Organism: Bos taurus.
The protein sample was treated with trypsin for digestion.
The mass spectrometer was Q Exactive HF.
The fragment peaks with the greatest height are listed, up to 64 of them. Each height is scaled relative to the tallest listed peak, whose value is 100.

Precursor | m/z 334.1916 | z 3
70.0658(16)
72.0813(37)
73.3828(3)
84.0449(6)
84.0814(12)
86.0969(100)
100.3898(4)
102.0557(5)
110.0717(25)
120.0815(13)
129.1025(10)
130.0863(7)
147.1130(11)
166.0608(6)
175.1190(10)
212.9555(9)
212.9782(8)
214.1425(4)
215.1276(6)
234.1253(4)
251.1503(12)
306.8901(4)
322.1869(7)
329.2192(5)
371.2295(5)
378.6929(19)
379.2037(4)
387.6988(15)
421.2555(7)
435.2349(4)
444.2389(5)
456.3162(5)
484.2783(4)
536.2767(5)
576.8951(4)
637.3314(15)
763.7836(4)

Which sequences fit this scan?
1. IIHTDVFR (0.99)

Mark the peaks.
immonium V 72.08, immonium L/I 86.10, immonium H 110.07, immonium F 120.08, y1 175.12, internal IH 251.15, y2 322.19, y6-H2O²⁺ 378.69, y6²⁺ 387.70, y3 421.26, y7-H2O²⁺ 435.23, y7²⁺ 444.24, y4 536.28, y5 637.33

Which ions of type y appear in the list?
y1, y2, y3, y4, y5, y6 and y7.

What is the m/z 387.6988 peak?
Peak m/z 387.6988 -> y6²⁺: the last 6 residues (HTDVFR), charge 2+.

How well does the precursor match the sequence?
With a calculated m/z of 334.1907, the error comes to +2.8 ppm.

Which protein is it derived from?
Transmembrane 9 superfamily member 1 (TM9SF1, A4IFE9), residues 292 to 299.